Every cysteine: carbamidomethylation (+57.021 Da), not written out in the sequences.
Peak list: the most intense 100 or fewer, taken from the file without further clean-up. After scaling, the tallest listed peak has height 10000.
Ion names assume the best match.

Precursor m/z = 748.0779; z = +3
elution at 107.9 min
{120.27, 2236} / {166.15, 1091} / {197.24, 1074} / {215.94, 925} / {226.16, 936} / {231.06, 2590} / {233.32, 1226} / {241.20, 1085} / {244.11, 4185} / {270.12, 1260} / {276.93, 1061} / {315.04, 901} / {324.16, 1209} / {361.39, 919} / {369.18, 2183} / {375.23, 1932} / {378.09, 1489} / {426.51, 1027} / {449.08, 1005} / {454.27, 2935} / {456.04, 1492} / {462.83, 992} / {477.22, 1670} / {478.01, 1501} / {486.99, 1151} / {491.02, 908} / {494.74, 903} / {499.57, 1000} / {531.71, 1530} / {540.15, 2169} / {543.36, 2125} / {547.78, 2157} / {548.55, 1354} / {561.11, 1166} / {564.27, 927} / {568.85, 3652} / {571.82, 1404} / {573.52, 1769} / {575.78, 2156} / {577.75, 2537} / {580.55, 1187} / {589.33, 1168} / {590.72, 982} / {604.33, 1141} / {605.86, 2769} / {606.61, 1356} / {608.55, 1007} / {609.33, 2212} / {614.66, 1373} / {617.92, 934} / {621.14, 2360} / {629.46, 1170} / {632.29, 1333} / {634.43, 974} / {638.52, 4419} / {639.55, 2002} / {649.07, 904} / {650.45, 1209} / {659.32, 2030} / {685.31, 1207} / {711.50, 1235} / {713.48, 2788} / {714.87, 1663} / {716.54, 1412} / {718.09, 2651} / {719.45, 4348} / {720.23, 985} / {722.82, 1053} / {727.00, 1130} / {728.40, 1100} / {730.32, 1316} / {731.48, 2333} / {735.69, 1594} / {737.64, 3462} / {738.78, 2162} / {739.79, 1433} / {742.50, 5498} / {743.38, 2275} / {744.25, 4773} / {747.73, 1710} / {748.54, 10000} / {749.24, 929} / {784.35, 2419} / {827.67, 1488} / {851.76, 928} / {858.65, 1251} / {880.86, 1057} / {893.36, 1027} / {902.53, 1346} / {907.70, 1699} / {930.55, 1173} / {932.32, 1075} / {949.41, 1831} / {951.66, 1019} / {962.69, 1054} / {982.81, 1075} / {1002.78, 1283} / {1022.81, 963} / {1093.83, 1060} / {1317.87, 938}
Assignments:
* 226.16 = y2-H2O
* 231.06 = b2
* 244.11 = y2
* 369.18 = y7++
* 378.09 = b3
* 454.27 = y4
* 477.22 = b4
* 547.78 = y11++
* 575.78 = b11++
* 638.52 = y6
* 639.55 = y6 iso1
* 659.32 = b13-H2O++
* 719.45 = y7-H2O
* 737.64 = y7
* 738.78 = y7 iso1
* 907.70 = y9
Proposed sequence: TEFVMASLAQAADGLVALPLPK
Reliability: high, 99%
PTMs: none; Formula: C102H168N24O30S; Calculated monoisotopic mass: 2241.2079 Da; Mass error: +1.8 ppm; Bond coverage: 9 of 21; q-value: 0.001; Stretches of unproven order: T1-E2, M5-A11, A12-D13, G14-L15, A17-L18, P19-L20, P21-K22

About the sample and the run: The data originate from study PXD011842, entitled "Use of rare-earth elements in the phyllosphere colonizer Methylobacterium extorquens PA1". Sample species: Methylorubrum extorquens PA1. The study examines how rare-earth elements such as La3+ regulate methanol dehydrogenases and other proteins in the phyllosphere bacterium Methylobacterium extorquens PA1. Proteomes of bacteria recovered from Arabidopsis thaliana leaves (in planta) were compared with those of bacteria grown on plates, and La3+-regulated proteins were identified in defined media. Conditions of this sample: strain: PA1; material: bacterial cells. The digestion used trypsin. Spectra from Orbitrap Fusion, fragmentation method HCD. Expect fragment mass errors of up to 0.5 m/z.